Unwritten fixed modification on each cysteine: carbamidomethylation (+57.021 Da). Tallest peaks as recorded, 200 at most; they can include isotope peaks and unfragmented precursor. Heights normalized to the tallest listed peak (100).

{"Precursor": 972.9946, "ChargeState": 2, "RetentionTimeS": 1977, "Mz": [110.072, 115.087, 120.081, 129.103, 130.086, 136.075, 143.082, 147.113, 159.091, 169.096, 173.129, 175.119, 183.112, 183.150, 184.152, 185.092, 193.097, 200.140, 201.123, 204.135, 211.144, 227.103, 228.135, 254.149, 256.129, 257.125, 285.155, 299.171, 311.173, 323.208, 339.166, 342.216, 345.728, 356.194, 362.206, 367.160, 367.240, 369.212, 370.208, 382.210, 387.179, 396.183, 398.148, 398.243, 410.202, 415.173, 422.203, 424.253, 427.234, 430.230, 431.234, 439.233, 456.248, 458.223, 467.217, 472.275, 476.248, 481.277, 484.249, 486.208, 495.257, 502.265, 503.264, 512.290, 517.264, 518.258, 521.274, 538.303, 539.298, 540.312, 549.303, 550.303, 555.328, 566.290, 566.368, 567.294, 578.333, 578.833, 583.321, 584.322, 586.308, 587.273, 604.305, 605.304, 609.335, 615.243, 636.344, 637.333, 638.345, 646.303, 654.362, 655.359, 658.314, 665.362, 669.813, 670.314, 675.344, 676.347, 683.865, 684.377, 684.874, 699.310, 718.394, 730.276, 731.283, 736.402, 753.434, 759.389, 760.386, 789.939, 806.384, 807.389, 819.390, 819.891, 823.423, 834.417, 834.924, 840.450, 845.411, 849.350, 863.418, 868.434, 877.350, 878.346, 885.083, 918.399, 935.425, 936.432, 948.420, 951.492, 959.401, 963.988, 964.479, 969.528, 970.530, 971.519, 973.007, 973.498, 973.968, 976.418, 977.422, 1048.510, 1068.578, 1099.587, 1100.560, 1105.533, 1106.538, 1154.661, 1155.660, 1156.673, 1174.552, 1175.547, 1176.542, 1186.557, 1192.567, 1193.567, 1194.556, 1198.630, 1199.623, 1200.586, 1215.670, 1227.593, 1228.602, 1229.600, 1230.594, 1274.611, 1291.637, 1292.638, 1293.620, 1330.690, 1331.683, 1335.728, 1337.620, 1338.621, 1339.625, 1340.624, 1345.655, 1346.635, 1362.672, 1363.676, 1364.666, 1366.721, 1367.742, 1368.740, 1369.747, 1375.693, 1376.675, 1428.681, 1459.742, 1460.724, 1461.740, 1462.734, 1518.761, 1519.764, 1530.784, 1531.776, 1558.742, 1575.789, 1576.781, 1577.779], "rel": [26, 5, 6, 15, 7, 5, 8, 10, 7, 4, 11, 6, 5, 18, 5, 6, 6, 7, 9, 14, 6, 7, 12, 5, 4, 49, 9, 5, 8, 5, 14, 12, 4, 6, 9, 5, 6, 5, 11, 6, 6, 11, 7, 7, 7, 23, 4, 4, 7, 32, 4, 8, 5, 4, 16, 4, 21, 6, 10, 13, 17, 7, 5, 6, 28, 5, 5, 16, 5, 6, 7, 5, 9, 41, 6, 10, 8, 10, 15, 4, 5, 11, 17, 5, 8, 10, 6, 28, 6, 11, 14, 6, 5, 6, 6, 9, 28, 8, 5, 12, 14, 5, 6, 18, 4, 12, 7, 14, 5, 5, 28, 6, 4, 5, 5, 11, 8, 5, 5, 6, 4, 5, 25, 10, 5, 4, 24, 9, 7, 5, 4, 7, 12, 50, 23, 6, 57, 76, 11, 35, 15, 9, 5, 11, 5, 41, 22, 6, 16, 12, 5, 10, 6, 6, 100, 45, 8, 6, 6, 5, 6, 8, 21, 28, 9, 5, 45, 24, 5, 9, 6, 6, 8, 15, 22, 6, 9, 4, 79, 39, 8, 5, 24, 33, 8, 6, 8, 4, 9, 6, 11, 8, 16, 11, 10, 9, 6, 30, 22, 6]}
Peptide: AANLGGVAVSGLEMAQNSQK 99%
Theoretical neutral mass: 1943.9735 Da
Explained intensity: 43%
From protein: NADP-specific glutamate dehydrogenase 2 (GDH3, P39708)
Location: 373-392
Neutral mass: 1943.975 Da
Order not fixed by the main ion series: S18-Q19
Fragment annotation: y11+ 1192.567 | y13+ 1362.672 | b3+ 257.125 | y12+ 1291.637 | y11+ isotope 1193.567 | y10+ 1105.533 | b7-NH3+ 566.290 | y13+ isotope 1363.676 | y16+ 1575.789 | b8-NH3+ 637.333 | y6+ 675.344 | y7+ 806.384 | y8+ 935.425 | y12+ isotope 1292.638 | y16+ isotope 1576.781 | y10+ isotope 1106.538 | y4+ 476.248 | y5+ 604.305 | y15+ 1518.761 | y1-H2O+ 129.103 | b7+ 583.321 | b8+ 654.362 | b9-NH3+ 736.402 | internal-NL 228.135 | precursor-NH3++ 964.479 | a4+ 342.216 | y14+ 1461.740 | y15+ isotope 1519.764 | b4+ 370.208 | b7-NH3+ isotope 567.294 | y1+ 147.113 | b6+ 484.249 | y11-NH3+ 1175.547 | a7+ 555.328 | y13-NH3+ 1345.655 | y9+ 1048.510 | y3+ 362.206 | internal-NLG 285.155 | y8+ isotope 936.432 | y6+ isotope 676.347 | y14+ isotope 1462.734 | b2+ 143.082 | b9+ 753.434 | precursor-H2O++ 963.988 | y1-NH3+ 130.086 | b5+ 427.234 | b5-NH3+ 410.202 | internal-NL-CO 200.140 | y7+ isotope 807.389 | y16+ 2nd isotope 1577.779 | y16-NH3+ 1558.742 | b8+ isotope 655.359 | y11-NH3+ isotope 1176.542 | b8-H2O+ 636.344 | internal-ANLG 356.194 | y5+ isotope 605.304 | y12-NH3+ 1274.611 | y6-NH3+ 658.314 | a2+ 115.087 | internal-ANL 299.171 | y11-H2O+ 1174.552 | y8-NH3+ 918.399 | b7+ isotope 584.322

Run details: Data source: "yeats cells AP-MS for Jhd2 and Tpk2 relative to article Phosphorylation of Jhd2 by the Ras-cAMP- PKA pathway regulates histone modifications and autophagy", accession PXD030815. The biological material was derived from Saccharomyces cerevisiae. Recorded for this sample: material: affinity-purified protein complexes from cell lysate; medium: YPD rich medium; time: grown to OD600 1.0; extract: anti-FLAG or IgG bead affinity purification, on-bead trypsin digest. Protease: trypsin. MS instrument: Q Exactive HF | fragmentation: HCD.